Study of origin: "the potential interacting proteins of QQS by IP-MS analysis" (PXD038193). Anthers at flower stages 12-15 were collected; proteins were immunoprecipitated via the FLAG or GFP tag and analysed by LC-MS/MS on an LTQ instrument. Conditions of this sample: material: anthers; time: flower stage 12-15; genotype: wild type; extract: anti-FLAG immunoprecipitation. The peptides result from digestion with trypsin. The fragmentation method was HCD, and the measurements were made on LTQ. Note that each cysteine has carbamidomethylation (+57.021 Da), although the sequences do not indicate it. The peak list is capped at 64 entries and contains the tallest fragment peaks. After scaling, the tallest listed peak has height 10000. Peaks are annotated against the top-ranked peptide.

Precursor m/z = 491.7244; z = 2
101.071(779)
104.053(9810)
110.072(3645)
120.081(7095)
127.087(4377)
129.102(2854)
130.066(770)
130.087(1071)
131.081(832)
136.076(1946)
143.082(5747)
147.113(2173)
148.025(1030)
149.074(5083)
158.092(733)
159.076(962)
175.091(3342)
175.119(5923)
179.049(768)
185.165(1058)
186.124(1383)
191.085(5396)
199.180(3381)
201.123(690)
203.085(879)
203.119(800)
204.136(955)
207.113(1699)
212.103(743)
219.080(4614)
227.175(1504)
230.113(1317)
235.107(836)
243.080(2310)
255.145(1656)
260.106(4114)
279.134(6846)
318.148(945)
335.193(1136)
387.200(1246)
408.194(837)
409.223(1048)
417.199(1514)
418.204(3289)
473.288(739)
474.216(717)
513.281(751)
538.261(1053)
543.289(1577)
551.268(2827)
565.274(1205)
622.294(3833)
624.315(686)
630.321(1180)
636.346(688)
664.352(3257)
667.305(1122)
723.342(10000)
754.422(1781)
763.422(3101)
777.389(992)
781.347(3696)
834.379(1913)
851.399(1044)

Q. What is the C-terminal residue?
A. It is arginine (R).

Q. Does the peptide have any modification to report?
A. No modification to report.

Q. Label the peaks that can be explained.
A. y(1) = 175.119, y(4) = 418.204, y(5) = 565.274, y(6) = 622.294, y(7) = 723.342, y(8) = 851.399, b(2) = 260.106, y(1)-NH3 = 158.092, y(8)-NH3 = 834.379, y(8)-H2O²⁺ = 417.199, b(2)-NH3 = 243.080, imm(Q) = 101.071, imm(M) = 104.053, imm(F) = 120.081

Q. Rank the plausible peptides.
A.
1. MQTGFGADR (firm, 99%)

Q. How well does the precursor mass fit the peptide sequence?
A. Since the calculated m/z is 491.7242, the error works out to +0.4 ppm.